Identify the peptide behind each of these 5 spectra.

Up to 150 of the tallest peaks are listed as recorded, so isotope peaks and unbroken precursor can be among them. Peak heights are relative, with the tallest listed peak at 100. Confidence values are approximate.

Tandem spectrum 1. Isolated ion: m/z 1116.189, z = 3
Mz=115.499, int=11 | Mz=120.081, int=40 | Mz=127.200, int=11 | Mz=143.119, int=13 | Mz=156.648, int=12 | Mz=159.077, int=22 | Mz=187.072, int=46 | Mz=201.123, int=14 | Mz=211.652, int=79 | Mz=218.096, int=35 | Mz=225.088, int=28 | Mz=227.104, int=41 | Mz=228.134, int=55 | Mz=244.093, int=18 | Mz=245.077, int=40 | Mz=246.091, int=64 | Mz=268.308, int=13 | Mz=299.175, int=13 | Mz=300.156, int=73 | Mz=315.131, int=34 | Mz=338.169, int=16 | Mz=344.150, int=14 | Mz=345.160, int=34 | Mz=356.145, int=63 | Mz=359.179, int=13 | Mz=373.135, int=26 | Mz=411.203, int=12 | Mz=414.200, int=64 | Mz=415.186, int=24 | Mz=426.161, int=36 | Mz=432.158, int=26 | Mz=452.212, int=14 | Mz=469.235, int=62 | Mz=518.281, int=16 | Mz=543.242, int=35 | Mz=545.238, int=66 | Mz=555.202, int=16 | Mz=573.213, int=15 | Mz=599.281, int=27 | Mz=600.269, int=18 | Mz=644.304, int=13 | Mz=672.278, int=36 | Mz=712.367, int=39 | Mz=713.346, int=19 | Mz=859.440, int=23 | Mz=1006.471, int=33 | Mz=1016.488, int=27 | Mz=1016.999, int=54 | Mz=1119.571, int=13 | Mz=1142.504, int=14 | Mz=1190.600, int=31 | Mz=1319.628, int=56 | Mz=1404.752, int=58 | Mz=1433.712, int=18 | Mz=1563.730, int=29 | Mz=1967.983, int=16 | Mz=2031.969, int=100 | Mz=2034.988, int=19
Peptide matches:
* DAINMVEAGADEVPEEIMLEAIM(+15.99)FGHEEIK (90%)
Calculated mass: 3345.5455 Da
Backbone bonds with an ion: 14 of 29
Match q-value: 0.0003
Observed mass: 3345.545 Da
Ions assigned: 120.081 [F immonium]; 159.077 [a2]; 187.072 [b2]; 244.093 [internal-GAD]; 300.156 [b3]; 315.131 [internal-AGAD]; 345.160 [internal-NMV]; 356.145 [internal-PEE]; 373.135 [internal-GADE]; 414.200 [b4]; 415.186 [internal-ADEV]; 518.281 [y4]; 545.238 [b5]; 600.269 [internal-PEEIM]; 644.304 [b6]; 712.367 [y6]; 859.440 [y7]; 1006.471 [y8]; 1016.488 [y17(2+)]; 1119.571 [y9]; 1190.600 [y10]; 1319.628 [y11]; 1563.730 [y13]; 1967.983 [y17-CH4SO]; 2031.969 [y17]

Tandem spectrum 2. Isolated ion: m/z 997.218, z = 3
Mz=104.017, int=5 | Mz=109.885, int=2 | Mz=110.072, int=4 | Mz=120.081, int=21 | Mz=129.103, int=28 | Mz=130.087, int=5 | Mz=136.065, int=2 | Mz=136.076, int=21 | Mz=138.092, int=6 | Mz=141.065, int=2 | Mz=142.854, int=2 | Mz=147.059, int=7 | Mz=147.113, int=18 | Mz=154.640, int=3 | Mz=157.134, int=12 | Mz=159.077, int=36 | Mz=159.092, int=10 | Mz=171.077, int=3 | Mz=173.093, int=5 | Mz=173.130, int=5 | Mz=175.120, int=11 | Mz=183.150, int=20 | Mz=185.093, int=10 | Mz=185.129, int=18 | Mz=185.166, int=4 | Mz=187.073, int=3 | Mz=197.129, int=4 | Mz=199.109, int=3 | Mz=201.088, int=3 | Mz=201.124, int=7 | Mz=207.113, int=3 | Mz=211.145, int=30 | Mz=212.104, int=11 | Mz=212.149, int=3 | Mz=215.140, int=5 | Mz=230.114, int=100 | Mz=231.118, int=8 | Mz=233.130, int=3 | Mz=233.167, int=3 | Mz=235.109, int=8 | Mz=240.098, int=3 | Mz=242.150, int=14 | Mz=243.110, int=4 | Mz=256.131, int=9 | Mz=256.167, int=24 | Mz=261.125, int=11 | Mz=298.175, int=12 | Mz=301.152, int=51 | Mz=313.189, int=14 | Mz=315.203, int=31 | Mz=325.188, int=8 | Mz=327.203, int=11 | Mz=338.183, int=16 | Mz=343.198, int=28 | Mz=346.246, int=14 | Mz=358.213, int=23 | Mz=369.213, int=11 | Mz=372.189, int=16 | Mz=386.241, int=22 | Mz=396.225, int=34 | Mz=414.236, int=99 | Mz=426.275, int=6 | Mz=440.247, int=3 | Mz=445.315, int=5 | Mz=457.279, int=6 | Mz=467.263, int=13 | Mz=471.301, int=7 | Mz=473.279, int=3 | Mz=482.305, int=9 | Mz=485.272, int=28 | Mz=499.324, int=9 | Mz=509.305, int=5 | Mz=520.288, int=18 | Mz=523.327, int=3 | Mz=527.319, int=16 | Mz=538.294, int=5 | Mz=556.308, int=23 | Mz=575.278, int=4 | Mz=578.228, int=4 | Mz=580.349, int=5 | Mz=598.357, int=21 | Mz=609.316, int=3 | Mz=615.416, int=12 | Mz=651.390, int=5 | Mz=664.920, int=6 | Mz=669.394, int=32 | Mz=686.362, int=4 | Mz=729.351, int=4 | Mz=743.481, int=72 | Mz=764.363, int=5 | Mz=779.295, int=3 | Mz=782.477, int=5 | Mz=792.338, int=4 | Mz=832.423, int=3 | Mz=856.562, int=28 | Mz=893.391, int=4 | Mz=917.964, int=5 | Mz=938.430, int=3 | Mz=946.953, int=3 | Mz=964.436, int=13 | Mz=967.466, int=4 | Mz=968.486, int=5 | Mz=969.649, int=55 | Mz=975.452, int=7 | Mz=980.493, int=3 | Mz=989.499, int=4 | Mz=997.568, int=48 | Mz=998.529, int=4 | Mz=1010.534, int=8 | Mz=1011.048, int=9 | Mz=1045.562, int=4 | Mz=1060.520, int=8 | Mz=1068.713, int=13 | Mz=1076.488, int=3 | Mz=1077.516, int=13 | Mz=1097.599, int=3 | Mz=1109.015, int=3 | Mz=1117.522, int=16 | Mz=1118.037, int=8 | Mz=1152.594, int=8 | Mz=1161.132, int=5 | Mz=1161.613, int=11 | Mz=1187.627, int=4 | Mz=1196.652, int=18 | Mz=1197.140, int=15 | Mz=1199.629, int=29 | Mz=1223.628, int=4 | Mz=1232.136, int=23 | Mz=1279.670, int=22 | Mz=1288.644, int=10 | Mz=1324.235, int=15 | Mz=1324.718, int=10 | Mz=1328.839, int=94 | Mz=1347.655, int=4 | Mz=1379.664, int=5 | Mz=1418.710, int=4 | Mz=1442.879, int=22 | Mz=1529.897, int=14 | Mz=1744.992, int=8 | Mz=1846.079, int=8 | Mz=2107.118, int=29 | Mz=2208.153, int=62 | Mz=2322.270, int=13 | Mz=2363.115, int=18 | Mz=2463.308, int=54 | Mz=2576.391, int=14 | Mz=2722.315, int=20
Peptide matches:
* TGAIAIAAITSC[+71.0371]TNTSNPYVLIGAGLVAKK (90%)
Observed mass: 2988.632 Da
Ions assigned: 129.103 [y1-H2O]; 130.087 [y1-NH3]; 136.076 [Y immonium]; 141.065 [b2-H2O]; 147.113 [y1]; 157.134 [internal-AI-CO]; 159.077 [b2]; 185.129 [internal-AI]; 197.129 [internal-IT-H2O]; 212.104 [b3-H2O]; 215.140 [internal-IT]; 230.114 [b3]; 231.118 [b3 M+1]; 233.130 [internal-PY-CO]; 242.150 [internal-GAI]; 256.167 [internal-AIA]; 261.125 [internal-PY]; 313.189 [internal-GAIA]; 315.203 [a4]; 325.188 [b4-H2O]; 327.203 [internal-AIAA]; 343.198 [b4]; 346.246 [y3]; 386.241 [a5]; 396.225 [b5-H2O]; 414.236 [b5]; 445.315 [y4]; 473.279 [internal-PYVL]; 499.324 [a6]; 509.305 [b6-H2O]; 527.319 [b6]; 580.349 [b7-H2O]; 598.357 [b7]; 615.416 [y6]; 651.390 [b8-H2O]; 664.920 [y13(2+)]; 669.394 [b8]; 743.481 [y8]; 782.477 [b9]; 856.562 [y9]; 969.649 [y10]; 1010.534 [y19(2+)]; 1045.562 [y20-NH3(2+)]; 1068.713 [y11]; 1161.132 [y22(2+)]; 1187.627 [y23-H2O(2+)]; 1196.652 [y23(2+)]; 1324.235 [y26(2+)]; 1328.839 [y13]; 1442.879 [y14]; 1529.897 [y15]; 1744.992 [y17]; 2107.118 [y20]; 2208.153 [y21]; 2463.308 [y24]; 2576.391 [y25]

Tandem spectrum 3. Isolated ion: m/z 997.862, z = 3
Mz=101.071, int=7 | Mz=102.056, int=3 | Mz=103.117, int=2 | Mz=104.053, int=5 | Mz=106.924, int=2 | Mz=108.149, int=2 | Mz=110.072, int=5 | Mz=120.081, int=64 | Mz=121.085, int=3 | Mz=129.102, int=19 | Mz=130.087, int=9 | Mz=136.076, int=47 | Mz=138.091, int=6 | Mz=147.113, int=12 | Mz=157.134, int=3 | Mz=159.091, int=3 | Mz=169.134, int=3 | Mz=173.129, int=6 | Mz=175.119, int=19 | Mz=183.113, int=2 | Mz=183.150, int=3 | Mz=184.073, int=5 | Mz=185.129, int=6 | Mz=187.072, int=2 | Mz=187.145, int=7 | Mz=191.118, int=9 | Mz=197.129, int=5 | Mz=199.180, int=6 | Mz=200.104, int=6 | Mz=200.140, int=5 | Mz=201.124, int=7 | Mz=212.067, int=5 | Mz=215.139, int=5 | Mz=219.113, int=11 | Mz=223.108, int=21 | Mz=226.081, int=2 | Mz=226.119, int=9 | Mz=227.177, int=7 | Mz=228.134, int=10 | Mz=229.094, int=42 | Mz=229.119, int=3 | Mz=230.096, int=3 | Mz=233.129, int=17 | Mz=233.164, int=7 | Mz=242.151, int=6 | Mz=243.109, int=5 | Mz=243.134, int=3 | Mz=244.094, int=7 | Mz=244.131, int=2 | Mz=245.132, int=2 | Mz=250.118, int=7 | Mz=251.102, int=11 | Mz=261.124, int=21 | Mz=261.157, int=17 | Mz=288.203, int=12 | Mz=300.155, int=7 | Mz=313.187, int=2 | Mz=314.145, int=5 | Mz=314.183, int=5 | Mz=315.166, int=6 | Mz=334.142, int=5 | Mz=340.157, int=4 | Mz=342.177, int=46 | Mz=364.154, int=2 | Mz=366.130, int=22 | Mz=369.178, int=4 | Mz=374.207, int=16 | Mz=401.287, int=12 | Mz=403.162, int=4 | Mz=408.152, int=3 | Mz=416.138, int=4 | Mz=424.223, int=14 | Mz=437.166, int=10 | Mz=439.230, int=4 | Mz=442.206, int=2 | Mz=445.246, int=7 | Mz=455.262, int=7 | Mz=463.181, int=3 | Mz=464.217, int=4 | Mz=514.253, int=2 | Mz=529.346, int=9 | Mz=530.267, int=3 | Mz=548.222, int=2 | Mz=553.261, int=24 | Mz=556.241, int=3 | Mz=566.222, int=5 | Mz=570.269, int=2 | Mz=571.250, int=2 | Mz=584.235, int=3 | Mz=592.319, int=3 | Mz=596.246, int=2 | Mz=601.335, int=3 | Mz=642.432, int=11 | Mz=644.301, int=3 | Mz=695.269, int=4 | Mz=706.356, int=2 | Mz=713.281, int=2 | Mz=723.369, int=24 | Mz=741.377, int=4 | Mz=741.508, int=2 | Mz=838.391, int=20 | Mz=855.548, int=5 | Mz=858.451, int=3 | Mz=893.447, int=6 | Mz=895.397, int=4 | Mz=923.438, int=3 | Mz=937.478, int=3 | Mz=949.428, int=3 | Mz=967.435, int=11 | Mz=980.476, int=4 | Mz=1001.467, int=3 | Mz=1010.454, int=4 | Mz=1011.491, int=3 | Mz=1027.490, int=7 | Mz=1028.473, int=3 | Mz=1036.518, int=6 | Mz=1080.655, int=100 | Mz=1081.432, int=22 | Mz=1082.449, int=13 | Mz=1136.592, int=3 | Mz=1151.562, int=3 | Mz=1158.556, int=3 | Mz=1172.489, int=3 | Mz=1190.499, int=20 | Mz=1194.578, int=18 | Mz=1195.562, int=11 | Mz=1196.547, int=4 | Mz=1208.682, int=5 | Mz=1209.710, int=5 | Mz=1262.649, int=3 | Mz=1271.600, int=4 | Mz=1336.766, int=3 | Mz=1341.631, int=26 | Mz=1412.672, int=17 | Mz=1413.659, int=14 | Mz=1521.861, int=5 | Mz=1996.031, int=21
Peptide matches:
* NNILSQASQAMLAQANQQPQNVLQLLR (99%)
Calculated mass: 2990.5720 Da
Backbone bonds with an ion: 14 of 26
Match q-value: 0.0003
Observed mass: 2990.564 Da
Ions assigned: 101.071 [Q immonium]; 104.053 [M immonium]; 175.119 [y1]; 212.067 [b2-NH3]; 229.094 [b2]; 230.096 [b2 M+1]; 288.203 [y2]; 313.187 [internal-LAQ]; 314.145 [internal-QAN]; 314.183 [a3]; 342.177 [b3]; 401.287 [y3]; 439.230 [internal-PQNV]; 442.206 [internal-QANQ]; 455.262 [b4]; 529.346 [y4]; 642.432 [y5]; 741.508 [y6]; 855.548 [y7]; 1080.655 [y9]; 1158.556 [b11]; 1336.766 [y11]; 1521.861 [y13]

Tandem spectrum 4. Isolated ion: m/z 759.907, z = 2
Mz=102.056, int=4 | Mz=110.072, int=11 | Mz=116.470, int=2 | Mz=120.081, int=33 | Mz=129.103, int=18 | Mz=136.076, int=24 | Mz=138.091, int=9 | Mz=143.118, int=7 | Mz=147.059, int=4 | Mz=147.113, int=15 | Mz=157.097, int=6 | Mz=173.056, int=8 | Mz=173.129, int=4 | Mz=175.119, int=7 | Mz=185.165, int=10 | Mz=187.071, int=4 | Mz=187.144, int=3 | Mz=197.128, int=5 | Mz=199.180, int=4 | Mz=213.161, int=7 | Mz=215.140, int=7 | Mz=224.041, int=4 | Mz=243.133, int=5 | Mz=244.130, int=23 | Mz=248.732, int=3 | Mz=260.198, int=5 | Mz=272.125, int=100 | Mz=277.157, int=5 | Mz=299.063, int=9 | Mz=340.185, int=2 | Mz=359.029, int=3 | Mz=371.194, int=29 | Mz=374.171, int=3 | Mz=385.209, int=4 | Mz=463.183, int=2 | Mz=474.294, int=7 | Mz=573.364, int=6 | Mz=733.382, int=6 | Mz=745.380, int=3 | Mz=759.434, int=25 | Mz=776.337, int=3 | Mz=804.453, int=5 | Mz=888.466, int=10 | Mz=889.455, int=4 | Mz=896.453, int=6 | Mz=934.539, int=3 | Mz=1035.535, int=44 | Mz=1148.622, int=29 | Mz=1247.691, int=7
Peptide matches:
* DGVVIFEGEVDVLK (99%)
Calculated mass: 1517.7977 Da
Backbone bonds with an ion: 9 of 13
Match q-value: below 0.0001
Observed mass: 1517.799 Da
Ions assigned: 102.056 [E immonium]; 120.081 [F immonium]; 129.103 [y1-H2O]; 147.113 [y1]; 157.097 [internal-GV]; 173.056 [b2]; 185.165 [internal-VI-CO]; 187.071 [internal-EG]; 213.161 [internal-VI]; 244.130 [a3]; 260.198 [y2]; 272.125 [b3]; 371.194 [b4]; 463.183 [internal-FEGE]; 474.294 [y4]; 573.364 [y5]; 888.466 [y8]; 1035.535 [y9]; 1148.622 [y10]; 1247.691 [y11]

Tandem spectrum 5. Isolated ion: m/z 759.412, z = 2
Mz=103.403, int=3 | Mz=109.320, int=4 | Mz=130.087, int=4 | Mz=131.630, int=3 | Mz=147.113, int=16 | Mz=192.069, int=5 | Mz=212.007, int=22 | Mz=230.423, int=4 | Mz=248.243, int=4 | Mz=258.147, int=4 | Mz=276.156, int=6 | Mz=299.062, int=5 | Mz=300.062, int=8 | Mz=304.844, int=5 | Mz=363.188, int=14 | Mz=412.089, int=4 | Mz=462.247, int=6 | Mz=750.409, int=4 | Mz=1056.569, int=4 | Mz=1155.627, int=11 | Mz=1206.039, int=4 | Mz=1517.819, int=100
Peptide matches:
* RKLEEELSAVSEK (90%)
Calculated mass: 1516.8097 Da
Backbone bonds with an ion: 4 of 12
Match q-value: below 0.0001
Observed mass: 1516.809 Da
Ions assigned: 130.087 [y1-NH3]; 147.113 [y1]; 258.147 [y2-H2O]; 276.156 [y2]; 363.188 [y3]; 750.409 [precursor-H2O(2+)]; 1056.569 [b9]; 1155.627 [b10]; 1517.819 [precursor]

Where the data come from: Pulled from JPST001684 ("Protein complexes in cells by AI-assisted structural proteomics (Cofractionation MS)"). Source species: Bacillus subtilis subsp. subtilis str. 168. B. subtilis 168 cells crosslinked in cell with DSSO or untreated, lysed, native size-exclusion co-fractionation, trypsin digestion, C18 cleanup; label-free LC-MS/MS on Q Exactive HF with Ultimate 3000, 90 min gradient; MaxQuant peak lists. Protein digestion was performed with trypsin.